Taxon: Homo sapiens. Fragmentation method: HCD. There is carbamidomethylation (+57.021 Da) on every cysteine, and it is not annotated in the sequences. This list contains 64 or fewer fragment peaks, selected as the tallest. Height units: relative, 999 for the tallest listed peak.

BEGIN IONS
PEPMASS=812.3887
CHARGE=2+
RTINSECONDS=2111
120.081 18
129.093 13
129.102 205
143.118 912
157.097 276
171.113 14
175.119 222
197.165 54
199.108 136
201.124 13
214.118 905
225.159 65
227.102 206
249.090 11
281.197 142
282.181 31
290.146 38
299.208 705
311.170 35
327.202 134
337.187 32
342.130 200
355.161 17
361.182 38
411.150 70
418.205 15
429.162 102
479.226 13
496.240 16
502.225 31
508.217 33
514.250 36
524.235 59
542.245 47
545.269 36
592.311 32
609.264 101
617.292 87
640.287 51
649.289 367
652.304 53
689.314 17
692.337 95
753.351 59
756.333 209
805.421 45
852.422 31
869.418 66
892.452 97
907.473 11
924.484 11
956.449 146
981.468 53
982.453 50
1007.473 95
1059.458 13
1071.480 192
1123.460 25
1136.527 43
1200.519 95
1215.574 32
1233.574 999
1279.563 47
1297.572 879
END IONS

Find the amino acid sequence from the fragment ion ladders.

Neutral mass 1622.763 Da (precursor m/z 812.3887, 2+).

y ions: C-terminus first, starting mass water plus a proton (19.018):
y1 175.119: +156.101 = R
y2 290.146: +115.027 = D
y3 361.182: +71.036 = A
y4 508.217: +147.035 = M(+15.99)
y5 609.264: +101.047 = T
y6 756.333: +147.069 = F
y7 869.418: +113.085 = L/I
y8 956.449: +87.031 = S
y9 1071.480: +115.031 = D
y10 1200.519: +129.039 = E
y11 1297.572: +97.053 = P
Delta (MH+ - last y): 326.20 = a gap, not read here

The b ladder begins at 1.007 (a proton) and is read from the N-terminus:
b? 157.097: +156.090 = possibly R, or G + V
b? 214.118: +57.021 = G
b? 327.202: +113.084 = L/I

Reading, N- to C-terminus: [156.090 Da]GLPEDSLFTM(+15.99)ADR (unresolved stretches are given as masses). Each L may be isoleucine.

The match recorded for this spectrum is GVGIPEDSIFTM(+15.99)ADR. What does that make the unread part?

GV accounts for the 156.090 gap (calc. 156.090).
The whole peptide comes to 1622.761 Da, against 1622.763 measured.

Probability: 0.99
Peaks accounted for: [(120.081, "immonium F"), (129.102, "a2"), (143.118, "internal GI-CO"), (157.097, "b2"), (171.113, "internal GI"), (175.119, "y1"), (199.108, "internal PE-CO"), (201.124, "internal SI"), (214.118, "b3"), (227.102, "internal PE"), (249.090, "internal TM(+15.99)"), (290.146, "y2"), (299.208, "a4"), (327.202, "b4"), (342.130, "internal PED"), (361.182, "y3"), (429.162, "internal PEDS"), (508.217, "y4"), (542.245, "internal PEDSI"), (545.269, "y5-CH4SO"), (609.264, "y5"), (617.292, "y11-CH4SO++"), (640.287, "y11-H2O++"), (649.289, "y11++"), (689.314, "internal PEDSIF"), (692.337, "y6-CH4SO"), (756.333, "y6"), (805.421, "y7-CH4SO"), (869.418, "y7"), (892.452, "y8-CH4SO"), (956.449, "y8"), (1007.473, "y9-CH4SO"), (1071.480, "y9"), (1136.527, "y10-CH4SO"), (1200.519, "y10"), (1233.574, "y11-CH4SO"), (1279.563, "y11-H2O"), (1297.572, "y11")]